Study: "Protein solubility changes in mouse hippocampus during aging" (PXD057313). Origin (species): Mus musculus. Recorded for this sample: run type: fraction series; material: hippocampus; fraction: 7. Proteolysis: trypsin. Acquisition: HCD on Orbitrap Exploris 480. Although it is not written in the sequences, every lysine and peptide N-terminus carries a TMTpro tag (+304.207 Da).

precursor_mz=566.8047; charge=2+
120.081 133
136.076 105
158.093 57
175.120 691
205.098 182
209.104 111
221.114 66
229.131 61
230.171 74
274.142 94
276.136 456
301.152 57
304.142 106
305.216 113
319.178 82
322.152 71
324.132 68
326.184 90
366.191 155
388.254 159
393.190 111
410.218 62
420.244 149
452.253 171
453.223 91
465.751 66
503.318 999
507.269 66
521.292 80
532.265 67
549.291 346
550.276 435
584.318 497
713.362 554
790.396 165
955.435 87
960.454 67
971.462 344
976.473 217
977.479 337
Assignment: DEPSGPAR - probable, 95%
PTMs: only the fixed ones
Chemical formula: C41[13C]7H78N12[15N]2O17
Intensity explained: 36%
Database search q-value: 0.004
Neutral mass: 1131.595 Da
Stretches of unproven order: P3-G5, P6-A7
What each peak is: 175.120 y1, 713.362 y7, 584.318 y6, 549.291 b2, 790.396 b5, 420.244 b1, 305.216 tag ion, 326.184 y3-NH3, 521.292 a2, 229.131 y2-NH3, 158.093 y1-NH3